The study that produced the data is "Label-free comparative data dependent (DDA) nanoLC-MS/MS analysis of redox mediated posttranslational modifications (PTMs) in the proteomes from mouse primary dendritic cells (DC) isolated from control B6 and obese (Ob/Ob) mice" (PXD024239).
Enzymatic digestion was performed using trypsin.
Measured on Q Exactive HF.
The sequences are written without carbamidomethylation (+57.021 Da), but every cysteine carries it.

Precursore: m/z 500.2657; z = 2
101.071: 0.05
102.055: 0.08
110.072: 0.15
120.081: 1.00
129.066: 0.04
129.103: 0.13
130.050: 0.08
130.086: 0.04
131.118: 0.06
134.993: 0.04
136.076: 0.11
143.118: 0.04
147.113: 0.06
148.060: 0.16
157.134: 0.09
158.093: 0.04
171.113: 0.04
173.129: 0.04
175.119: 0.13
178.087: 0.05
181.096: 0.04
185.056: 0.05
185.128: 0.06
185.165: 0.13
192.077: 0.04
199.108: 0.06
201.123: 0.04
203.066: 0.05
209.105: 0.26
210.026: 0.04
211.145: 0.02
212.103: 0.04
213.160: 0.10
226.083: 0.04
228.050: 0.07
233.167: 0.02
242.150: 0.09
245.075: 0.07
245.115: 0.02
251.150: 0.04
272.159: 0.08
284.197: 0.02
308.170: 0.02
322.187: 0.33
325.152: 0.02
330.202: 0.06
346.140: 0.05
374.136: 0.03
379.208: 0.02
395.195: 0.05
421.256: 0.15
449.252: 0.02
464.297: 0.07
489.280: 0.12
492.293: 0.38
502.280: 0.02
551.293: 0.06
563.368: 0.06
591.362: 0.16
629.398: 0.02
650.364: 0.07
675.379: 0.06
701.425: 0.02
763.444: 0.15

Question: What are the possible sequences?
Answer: AHLVAVFNE [99%]

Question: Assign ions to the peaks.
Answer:
Imm-F 120.081
b(5) 492.293
b(3) 322.187
b(2) 209.105
y(1) 148.060
b(6) 591.362
b(4) 421.256
Imm-H 110.072
internal LV-CO 185.165
internal LV 213.160
Imm-E 102.055
y(1)-H2O 130.050
y(2)-NH3 245.075
a(5) 464.297
a(6) 563.368
internal VA-CO 143.118
internal VA 171.113
internal HL 251.150
internal LVA 284.197